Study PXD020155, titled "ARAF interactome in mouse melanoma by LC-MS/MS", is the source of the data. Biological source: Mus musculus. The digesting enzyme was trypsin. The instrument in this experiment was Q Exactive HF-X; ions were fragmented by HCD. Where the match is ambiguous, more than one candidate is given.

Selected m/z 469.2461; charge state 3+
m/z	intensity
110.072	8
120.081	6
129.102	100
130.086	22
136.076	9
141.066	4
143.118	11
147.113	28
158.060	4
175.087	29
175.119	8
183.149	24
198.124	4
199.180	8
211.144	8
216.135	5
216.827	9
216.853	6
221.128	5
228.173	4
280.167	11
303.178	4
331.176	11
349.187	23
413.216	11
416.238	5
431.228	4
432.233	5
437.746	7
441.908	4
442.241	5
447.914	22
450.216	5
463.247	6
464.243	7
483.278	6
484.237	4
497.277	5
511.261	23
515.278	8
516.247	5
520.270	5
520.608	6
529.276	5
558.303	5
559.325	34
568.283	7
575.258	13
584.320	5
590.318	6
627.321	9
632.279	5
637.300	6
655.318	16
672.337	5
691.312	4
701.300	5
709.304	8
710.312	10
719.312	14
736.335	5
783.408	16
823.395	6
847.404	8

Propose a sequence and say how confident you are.
1. GM[Oxidation]RVDGSKPIW[Oxidation]K - fairly confident

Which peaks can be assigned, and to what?
y1-H2O	129.102
y1-NH3	130.086
b2-CH4SO	141.066
y1	147.113
y4++	280.167
y2-H2O	331.176
y2	349.187
internal PIW[Oxidation]	413.216
y7++	416.238
p-CH4SO+++	447.914
p-H2O+++	463.247
b5-CH4SO	511.261
b10-H2O++	520.270
b10++	529.276
y4	559.325
b6-CH4SO	568.283
b5	575.258
b6	632.279
b7-CH4SO	655.318
b7-H2O	701.300
b7	719.312
b8-CH4SO	783.408
b8	847.404

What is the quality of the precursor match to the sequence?
Theoretical m/z 469.2467; mass error -1.3 ppm.

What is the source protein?
FMR1-interacting protein NUFIP2 (Nufip2, Q5F2E7), residues 270 to 281.

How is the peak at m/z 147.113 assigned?
m/z: 147.113 | Ion: y1 | Description: the last residue (K), charge 1+

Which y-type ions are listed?
y1, y2, y4 and y7.